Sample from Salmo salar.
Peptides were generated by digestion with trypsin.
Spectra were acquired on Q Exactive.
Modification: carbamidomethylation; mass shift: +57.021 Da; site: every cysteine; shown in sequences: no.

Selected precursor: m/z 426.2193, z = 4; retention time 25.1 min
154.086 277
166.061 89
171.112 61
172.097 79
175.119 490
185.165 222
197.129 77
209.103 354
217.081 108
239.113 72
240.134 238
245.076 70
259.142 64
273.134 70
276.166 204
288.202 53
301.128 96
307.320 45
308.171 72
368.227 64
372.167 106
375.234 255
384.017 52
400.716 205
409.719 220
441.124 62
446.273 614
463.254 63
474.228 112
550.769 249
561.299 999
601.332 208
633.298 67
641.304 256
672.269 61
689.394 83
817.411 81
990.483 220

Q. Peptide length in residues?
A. 15 amino acid residues.

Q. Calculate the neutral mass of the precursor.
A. Computed: 1700.848 Da. Method: (m/z − 1.00728) × 4.

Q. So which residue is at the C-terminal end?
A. Arginine (R)

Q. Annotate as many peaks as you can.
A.
* 561.299 = y(5)
* 446.273 = y(4)
* 175.119 = y(1)
* 209.103 = AH internal
* 641.304 = y(11) 2+
* 375.234 = y(3)
* 550.769 = y(10)-H2O 2+
* 185.165 = a(2)
* 409.719 = y(7) 2+
* 990.483 = y(9)
* 400.716 = y(7)-H2O 2+
* 276.166 = y(2)
* 217.081 = DE-CO internal
* 372.167 = AHY internal
* 301.128 = HY internal
* 689.394 = y(6)
* 308.171 = VAH internal
* 245.076 = DE internal
* 273.134 = HY-CO internal
* 259.142 = y(2)-NH3
* 171.112 = VA internal

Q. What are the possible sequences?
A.
1. IVAHYQGDEKN[Deamidated]AVTR (99%)

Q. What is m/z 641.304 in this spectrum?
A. At m/z 641.304: y(11) 2+, corresponding to the last 11 residues (YQGDEKNAVTR), charge 2+.

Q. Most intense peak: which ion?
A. You are looking at y(5) at m/z 561.299, which corresponds to the last 5 residues (NAVTR), charge 1+.

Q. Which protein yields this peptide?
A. Complement C4 (LOC106573398, A0ABM3EVL7), residues 202 to 216.